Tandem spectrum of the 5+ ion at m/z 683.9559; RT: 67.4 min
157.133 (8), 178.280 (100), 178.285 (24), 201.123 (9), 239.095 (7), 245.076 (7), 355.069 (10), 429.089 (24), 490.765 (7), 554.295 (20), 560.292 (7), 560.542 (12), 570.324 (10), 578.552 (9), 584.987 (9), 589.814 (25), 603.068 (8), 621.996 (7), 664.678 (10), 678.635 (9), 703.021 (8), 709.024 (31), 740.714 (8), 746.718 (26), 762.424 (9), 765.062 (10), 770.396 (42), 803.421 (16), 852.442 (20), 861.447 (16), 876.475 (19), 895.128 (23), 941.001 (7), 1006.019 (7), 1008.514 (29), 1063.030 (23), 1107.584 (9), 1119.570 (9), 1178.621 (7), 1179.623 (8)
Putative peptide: VTGLQAYGAFVALDEETQGLVHISEVTHGFVK (confidence 90%)
Modified residues: none
Elemental formula: C155H239N39O48
Error: -0.8 ppm
Explained intensity: 48%
From protein: General stress protein 13 (yugI, P80870)
Residues: 15-46
Observed mass: 3414.743 Da
Peak identities:
  201.123 b2
  245.076 int. DE
  570.324 b6
  709.024 y19 3+
  746.718 y20 3+
  770.396 y21 3+
  803.421 y22 3+
  852.442 y23 3+
  861.447 b9
  876.475 y16 2+
  895.128 y25 3+
  941.001 y17 2+
  1008.514 b10
  1063.030 y19 2+
  1107.584 b11
  1119.570 y20 2+
  1178.621 b12
  1179.623 b12 iso1

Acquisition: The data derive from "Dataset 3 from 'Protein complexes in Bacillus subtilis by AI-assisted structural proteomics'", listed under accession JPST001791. Sampled organism(s): Bacillus subtilis subsp. subtilis str. 168. The sample: strain: 168; material: cells, soluble proteome; treatment: in-cell crosslinking with DSSO; extract: crosslinked peptides enriched by cation exchange and size exclusion chromatography. Protein digestion was performed with trypsin. MS used: Orbitrap Fusion Lumos.